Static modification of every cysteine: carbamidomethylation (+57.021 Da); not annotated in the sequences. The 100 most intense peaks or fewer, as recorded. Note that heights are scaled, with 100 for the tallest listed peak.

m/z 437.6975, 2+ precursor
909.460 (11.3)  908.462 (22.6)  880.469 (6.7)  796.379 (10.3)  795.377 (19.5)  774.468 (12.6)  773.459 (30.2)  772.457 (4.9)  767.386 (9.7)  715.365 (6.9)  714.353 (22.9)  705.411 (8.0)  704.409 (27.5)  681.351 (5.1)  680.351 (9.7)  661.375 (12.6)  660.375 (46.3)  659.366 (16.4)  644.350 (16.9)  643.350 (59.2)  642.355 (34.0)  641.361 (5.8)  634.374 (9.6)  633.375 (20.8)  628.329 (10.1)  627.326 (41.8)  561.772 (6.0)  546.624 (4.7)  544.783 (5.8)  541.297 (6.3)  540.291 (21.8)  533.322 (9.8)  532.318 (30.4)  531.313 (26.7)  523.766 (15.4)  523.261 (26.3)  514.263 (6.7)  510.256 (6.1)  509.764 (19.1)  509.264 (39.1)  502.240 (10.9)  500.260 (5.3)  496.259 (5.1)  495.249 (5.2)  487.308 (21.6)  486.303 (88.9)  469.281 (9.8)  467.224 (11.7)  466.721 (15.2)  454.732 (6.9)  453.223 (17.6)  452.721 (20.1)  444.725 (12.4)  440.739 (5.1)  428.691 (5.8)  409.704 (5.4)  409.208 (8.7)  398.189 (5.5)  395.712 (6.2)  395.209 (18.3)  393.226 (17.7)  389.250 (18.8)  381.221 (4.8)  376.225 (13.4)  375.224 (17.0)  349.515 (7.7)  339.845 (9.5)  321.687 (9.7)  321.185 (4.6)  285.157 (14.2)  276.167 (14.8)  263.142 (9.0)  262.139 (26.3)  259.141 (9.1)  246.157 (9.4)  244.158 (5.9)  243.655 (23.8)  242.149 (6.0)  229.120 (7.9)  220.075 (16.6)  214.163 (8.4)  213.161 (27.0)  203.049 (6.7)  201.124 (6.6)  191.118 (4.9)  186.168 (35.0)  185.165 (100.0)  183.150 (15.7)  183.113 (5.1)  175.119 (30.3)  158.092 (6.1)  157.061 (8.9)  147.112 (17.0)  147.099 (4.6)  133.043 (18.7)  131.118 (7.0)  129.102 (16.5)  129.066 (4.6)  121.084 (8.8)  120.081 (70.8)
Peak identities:
* 120.08 = F immonium
* 121.08 = F immonium 13C
* 133.04 = a1
* 158.09 = y1-NH3
* 175.12 = y1
* 220.08 = a2
* 246.16 = y2
* 262.14 = y4-NH3 2+
* 393.23 = y3
* 428.69 = precursor-H2O 2+
* 523.26 = y4-NH3
* 540.29 = y4
* 541.30 = y4 13C
* 627.33 = y5
* 628.33 = y5 13C
* 714.35 = y6
Top hit: CSSFFAR, confident
Modifications: only the fixed ones | Formula: C38H55N11O11S | Monoisotopic mass: 873.3803 Da | Explained intensity: 21% | Cleavages seen: 6 of 6 | Protein: Vitellogenin domain-containing protein (pum2, A0A8C4GTF6) | Taxon: Dicentrarchus labrax

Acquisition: The sample material stems from Dicentrarchus labrax. Sample details: material: blood serum. Digested with trypsin. The peptides were measured on Orbitrap Exploris 480.